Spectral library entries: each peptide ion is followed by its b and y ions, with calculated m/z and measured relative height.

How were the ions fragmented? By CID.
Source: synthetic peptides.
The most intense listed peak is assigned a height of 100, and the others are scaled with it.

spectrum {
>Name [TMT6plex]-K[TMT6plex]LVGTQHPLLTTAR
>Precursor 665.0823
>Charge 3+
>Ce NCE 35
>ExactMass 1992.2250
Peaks
(294.218, 4%) b1++
(347.204, 1%) y3
(350.760, 7%) b2++
(386.240, 9%) y7++
(400.294, 20%) b3++
(428.805, 7%) b4++
(448.251, 5%) y4
(454.769, 4%) y8++
(479.328, 11%) b5++
(518.799, 2%) y9++
(543.358, 44%) b6++
(561.336, 10%) y5
(569.322, 3%) y10++
(587.428, 9%) b1
(597.833, 54%) y11++
(611.887, 84%) b7++
(647.367, 14%) y12++
(660.414, 4%) b8++
(674.420, 6%) y6
(700.512, 3%) b2
(703.909, 5%) y13++
(716.956, 12%) b9++
(771.472, 100%) y7
(773.498, 12%) b10++
(799.581, 6%) b3
(824.022, 3%) b11++
(856.602, 8%) b4
(874.545, 4%) b12++
(908.531, 19%) y8
(910.064, 21%) b13++
(957.650, 6%) b5
(1036.590, 3%) y9
(1085.708, 16%) b6
(1137.637, 2%) y10
(1194.659, 5%) y11
(1222.767, 3%) b7
(1293.727, 2%) y12
}

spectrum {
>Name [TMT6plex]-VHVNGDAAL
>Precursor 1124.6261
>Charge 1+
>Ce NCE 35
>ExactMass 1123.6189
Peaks
(329.239, 2%) b1
(466.298, 16%) b2
(565.366, 20%) b3
(679.409, 14%) b4
(736.430, 6%) b5
(796.395, 32%) y8
(851.457, 100%) b6
(922.494, 38%) b7
(993.531, 63%) b8
}

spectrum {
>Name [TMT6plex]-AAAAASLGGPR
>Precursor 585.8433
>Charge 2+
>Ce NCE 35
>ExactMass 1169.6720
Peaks
(175.119, 11%) y1
(272.172, 29%) y2
(293.669, 4%) y6++
(301.207, 54%) b1
(329.193, 6%) y3
(364.706, 1%) y8++
(372.244, 41%) b2
(386.215, 10%) y4
(400.225, 7%) y9++
(435.743, 8%) y10++
(443.282, 46%) b3
(499.299, 14%) y5
(514.319, 90%) b4
(657.368, 33%) y7
(672.388, 69%) b6
(728.405, 87%) y8
(785.472, 20%) b7
(799.442, 100%) y9
(842.493, 46%) b8
(870.479, 90%) y10
(899.515, 46%) b9
(996.568, 12%) b10
}

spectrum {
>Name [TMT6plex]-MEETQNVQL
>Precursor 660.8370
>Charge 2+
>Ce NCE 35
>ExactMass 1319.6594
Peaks
(260.160, 30%) y2
(359.229, 23%) y3
(361.211, 7%) b1
(473.272, 10%) y4
(490.253, 30%) b2
(601.330, 3%) y5
(619.296, 13%) b3
(702.378, 7%) y6
(720.344, 10%) b4
(831.421, 7%) y7
(848.402, 20%) b5
(960.463, 13%) y8
(962.445, 30%) b6
(1061.513, 100%) b7
}

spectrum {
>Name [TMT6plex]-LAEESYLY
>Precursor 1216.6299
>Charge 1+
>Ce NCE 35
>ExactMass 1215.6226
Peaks
(343.254, 6%) b1
(414.291, 17%) b2
(543.334, 39%) b3
(545.261, 2%) y4
(672.377, 61%) b4
(674.303, 2%) y5
(759.409, 75%) b5
(922.472, 100%) b6
(1035.556, 87%) b7
}

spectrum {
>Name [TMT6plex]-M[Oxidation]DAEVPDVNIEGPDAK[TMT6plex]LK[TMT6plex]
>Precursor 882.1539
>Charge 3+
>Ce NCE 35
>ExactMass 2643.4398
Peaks
(376.276, 17%) y1
(459.331, 92%) y4++
(489.360, 8%) y2
(492.233, 8%) b2
(565.371, 17%) y6++
(593.882, 100%) y7++
(658.403, 17%) y8++
(692.312, 17%) b4
(714.945, 17%) y9++
(771.966, 17%) y10++
(791.381, 58%) b5
(821.501, 92%) y11++
(846.618, 8%) y3
(917.655, 17%) y4
(927.540, 92%) y13++
(977.075, 33%) y14++
(1003.460, 33%) b7
(1032.682, 8%) y5
(1041.596, 8%) y15++
(1077.115, 58%) y16++
(1078.551, 8%) b16++
(1102.529, 25%) b8
(1129.734, 25%) y6
(1135.093, 25%) b17++
(1186.756, 33%) y7
(1216.572, 50%) b9
(1315.799, 25%) y8
(1458.698, 17%) b11
(1727.800, 8%) b14
}